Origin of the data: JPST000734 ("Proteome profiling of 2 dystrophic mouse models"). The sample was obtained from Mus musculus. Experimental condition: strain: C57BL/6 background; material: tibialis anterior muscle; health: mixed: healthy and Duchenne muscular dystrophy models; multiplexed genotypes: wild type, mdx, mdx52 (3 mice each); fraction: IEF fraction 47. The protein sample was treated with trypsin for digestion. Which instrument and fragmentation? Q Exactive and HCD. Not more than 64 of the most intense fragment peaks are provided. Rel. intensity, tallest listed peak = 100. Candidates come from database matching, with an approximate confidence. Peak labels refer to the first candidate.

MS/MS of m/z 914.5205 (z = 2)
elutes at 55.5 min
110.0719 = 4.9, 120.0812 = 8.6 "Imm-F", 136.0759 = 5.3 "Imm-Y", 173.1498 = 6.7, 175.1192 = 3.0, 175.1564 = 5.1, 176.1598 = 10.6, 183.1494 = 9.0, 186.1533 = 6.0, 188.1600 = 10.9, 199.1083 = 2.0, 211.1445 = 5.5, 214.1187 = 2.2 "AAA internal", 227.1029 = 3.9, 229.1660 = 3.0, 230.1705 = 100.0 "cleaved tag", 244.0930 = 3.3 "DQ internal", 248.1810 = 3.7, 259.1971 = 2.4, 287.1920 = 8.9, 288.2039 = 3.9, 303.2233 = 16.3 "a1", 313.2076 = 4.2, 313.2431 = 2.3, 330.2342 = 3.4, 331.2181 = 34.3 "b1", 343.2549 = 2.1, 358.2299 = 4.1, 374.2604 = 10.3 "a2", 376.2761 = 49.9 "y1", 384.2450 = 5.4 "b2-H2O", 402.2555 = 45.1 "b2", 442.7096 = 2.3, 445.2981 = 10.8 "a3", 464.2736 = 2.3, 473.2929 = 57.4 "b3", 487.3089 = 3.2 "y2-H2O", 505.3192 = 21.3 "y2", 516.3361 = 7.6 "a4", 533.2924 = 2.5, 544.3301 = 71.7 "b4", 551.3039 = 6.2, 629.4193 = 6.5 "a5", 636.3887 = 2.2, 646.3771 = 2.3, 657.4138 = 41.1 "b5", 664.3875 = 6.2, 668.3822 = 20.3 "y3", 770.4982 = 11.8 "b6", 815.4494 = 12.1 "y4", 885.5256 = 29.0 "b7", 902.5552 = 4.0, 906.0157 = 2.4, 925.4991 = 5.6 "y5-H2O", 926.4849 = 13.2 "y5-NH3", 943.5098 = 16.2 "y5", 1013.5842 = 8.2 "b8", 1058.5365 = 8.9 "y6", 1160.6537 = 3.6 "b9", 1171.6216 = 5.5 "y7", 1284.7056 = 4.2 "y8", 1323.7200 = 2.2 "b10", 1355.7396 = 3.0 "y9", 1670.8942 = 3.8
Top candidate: (tmt)-TAAALLDQFYEK(tmt) [0.99]
Modifications: a TMT 6/10/11-plex tag on the N-terminus and a TMT 6/10/11-plex tag on K12; Monoisotopic mass: 1827.0184 Da; Share of listed intensity explained: 82%; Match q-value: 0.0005; From protein: Sushi-repeat-containing protein SRPX (Srpx, Q9R0M3); Organism: Mus musculus; Observed mass: 1827.026 Da; Order not shown by the fragments: none